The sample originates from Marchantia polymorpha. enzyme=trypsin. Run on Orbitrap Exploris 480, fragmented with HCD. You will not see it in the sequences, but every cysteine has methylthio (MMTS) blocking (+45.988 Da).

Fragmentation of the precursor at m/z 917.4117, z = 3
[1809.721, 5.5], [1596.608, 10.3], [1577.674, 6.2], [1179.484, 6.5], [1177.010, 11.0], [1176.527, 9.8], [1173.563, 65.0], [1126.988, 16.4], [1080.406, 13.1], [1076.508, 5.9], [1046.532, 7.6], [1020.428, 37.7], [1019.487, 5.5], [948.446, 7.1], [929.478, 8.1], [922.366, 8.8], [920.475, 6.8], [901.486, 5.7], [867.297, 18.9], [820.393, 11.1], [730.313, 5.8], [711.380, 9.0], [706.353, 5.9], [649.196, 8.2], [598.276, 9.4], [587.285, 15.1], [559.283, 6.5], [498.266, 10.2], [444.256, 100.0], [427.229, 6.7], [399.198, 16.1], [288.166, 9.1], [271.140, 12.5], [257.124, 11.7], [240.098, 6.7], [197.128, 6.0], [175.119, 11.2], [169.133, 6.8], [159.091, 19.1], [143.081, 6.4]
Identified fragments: 175.12: y1 +R, 444.26: y4 +PTA, 559.28: y5 +D, 706.35: y6 +F, 820.39: y7 +N, 948.45: y8 +Q, 1019.49: y9 +A, 1076.51: y10 +G, 1173.56: y11 +P, 587.29: y11^2, 922.37: y17^2, 1020.43: y19^2 +PV, 1126.99: y21^2 +NV, 1176.53: y22^2 +V, 143.08: b2 +AA, 271.14: b3 +Q, 399.20: b4 +Q, 498.27: b5 +V, 711.38: b7 +NV, 1577.67: b15, 427.23: y4-NH3, 169.13: internal-VP-CO, 197.13: internal-VP, 257.12: internal-QQ
ID: AAQQVNVPVPEGCTDPGAQNFDPTAR with a sodium ion in place of a proton (+21.982 Da); the site is not settled, 0.90
Protein's organism: Marchantia polymorpha